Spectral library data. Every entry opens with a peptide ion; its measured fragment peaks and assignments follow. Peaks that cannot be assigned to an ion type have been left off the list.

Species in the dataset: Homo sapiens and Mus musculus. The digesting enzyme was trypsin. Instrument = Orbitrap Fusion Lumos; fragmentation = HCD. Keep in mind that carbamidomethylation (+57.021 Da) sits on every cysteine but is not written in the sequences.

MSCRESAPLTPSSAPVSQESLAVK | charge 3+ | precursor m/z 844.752
147.112, 4 = y1
157.096, 3 = PS-CO internal
167.081, 2 = PS-H2O internal
169.133, 7 = PV-CO internal
183.149, 5 = PL-CO internal
185.091, 7 = PS internal
197.128, 3 = PV internal
211.143, 5 = PL internal
246.181, 4 = y2
254.113, 15 = PSS-H2O internal
272.124, 5 = PSS internal
294.181, 4 = PLT-H2O internal
297.155, 3 = VSQ-H2O internal
312.191, 9 = PLT internal
315.166, 4 = VSQ internal
317.218, 4 = y3
343.161, 9 = PSSA internal
412.219, 2 = PVSQ internal
430.303, 2 = y4
451.184, 2 = b8-H2O++
460.191, 6 = b8++
516.733, 3 = b9++
517.334, 6 = y5
529.298, 16 = y10++
539.280, 2 = PSSAPV internal
541.261, 5 = PVSQE internal
558.251, 4 = b10-H2O++
567.257, 7 = b10++
628.292, 4 = PVSQES internal
646.377, 6 = y6
650.294, 2 = b12-H2O++
700.375, 15 = y14++
729.325, 2 = b14-H2O++
750.900, 2 = y15++
751.284, 3 = b6
774.435, 4 = y7
794.327, 7 = a7
822.323, 40 = b7
861.466, 22 = y8
919.375, 2 = b8
960.534, 7 = y9
1004.464, 9 = a9
1032.459, 28 = b9
1039.575, 3 = y10-H2O
1057.588, 100 = y10
1105.511, 19 = a10
1115.496, 17 = b10-H2O
1128.625, 9 = y11
1133.507, 77 = b10
1215.656, 12 = y12
1302.689, 11 = y13
1317.593, 2 = b12
1381.729, 2 = y14-H2O
1399.741, 36 = y14
1404.631, 3 = b13
1447.665, 6 = a14
1475.660, 12 = b14
1500.793, 3 = y15
Confidence: 0.99

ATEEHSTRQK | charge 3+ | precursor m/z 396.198
145.097, 29 = a2
147.113, 7 = y1
173.092, 13 = b2
257.161, 7 = y2-H2O
258.144, 7 = y2-NH3
369.703, 7 = y6-H2O++
378.710, 30 = y6++
431.271, 9 = y3
434.225, 14 = y7-H2O++
443.230, 10 = y7++
498.746, 21 = y8-H2O++
507.752, 27 = y8++
532.319, 15 = y4
558.276, 67 = y9++
601.345, 8 = y5-H2O
619.353, 100 = y5
756.411, 26 = y6
885.454, 14 = y7
Confidence: 0.99

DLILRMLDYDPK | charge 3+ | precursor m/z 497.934
147.113, 7 = y1
201.124, 82 = a2
226.155, 13 = y2-H2O
227.139, 1 = y2-NH3
229.119, 18 = b2
244.166, 100 = y2
251.103, 1 = DY-CO internal
279.098, 2 = DY internal
342.203, 3 = b3
383.277, 2 = ILR internal
516.260, 1 = RMLD internal
519.259, 2 = y8++
522.257, 6 = y4
575.801, 14 = y9++
611.388, 3 = b5
632.343, 28 = y10++
637.284, 4 = y5
742.429, 17 = b6
750.368, 1 = y6
855.513, 2 = b7
881.407, 1 = y7
970.539, 3 = b8
1133.597, 1 = b9
Confidence: 0.99